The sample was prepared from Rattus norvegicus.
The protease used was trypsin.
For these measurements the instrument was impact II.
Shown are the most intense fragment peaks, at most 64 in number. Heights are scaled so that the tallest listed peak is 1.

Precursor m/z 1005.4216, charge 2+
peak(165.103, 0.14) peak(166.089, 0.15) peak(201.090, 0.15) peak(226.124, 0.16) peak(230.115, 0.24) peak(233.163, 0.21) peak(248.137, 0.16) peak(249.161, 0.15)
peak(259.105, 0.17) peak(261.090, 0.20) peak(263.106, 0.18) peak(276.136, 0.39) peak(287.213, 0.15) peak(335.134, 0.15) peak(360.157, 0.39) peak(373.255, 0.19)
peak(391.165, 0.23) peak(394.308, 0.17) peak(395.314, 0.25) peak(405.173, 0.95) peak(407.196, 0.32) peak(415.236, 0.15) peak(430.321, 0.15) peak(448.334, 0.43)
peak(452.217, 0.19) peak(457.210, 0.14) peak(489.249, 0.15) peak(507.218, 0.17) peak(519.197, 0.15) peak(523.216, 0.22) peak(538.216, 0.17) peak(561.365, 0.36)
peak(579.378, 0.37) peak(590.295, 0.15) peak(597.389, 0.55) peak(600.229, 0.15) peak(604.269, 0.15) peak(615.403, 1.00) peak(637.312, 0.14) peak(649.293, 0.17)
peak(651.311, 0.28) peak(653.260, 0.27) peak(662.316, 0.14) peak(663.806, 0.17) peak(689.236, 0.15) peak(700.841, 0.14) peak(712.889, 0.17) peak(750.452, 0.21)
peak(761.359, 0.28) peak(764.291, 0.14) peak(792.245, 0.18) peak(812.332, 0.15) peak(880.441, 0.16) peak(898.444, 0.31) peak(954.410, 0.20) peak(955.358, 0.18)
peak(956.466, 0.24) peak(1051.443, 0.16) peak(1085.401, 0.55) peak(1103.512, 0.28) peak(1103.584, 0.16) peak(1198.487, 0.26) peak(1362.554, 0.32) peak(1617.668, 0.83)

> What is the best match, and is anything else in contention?
FQEMLYIMDWMDEMK [near certain, 99%]

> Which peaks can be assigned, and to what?
407.196 = y3; 653.260 = y5; 1085.401 = y8; 1198.487 = y9; 276.136 = b2; 405.173 = b3; 649.293 = b5; 259.105 = b2-NH3; 519.197 = b4-NH3; 248.137 = a2; 360.157 = int(IMD); 523.216 = int(YIMD)

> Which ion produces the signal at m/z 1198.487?
Identity of m/z 1198.487: y9 - the last 9 residues (IMDWMDEMK), charge 1+.